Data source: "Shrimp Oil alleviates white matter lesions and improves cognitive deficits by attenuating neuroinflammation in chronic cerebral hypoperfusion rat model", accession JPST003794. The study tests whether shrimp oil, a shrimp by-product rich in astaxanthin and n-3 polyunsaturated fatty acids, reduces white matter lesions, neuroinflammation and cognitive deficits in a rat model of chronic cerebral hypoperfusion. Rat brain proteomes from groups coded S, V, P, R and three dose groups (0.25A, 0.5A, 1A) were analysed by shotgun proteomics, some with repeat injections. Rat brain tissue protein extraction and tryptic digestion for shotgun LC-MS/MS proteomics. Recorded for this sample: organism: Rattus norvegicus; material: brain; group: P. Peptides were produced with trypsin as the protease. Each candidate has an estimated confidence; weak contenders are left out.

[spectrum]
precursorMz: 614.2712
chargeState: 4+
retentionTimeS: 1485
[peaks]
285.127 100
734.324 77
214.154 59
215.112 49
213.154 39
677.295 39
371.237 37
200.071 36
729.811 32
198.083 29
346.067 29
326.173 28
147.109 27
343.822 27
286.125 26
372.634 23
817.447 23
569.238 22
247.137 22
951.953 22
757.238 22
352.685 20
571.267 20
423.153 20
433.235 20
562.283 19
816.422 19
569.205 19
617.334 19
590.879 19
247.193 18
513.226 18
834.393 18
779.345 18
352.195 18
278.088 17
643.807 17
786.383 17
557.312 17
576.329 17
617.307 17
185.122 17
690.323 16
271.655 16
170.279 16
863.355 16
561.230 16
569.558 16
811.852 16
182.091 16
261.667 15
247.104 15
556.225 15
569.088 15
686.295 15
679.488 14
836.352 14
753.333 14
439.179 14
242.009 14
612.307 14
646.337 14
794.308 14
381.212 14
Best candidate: HQGVM[+15.9949]VGMGQKDC[+71.0371]YVGDEAQSK - probable, 85%
Peak identities: y1 at 147.11, b5(2+) at 285.13, y4 at 433.24, y5 at 562.28, b5 at 569.24, y6 at 677.30, b13(2+) at 729.81, y7 at 734.32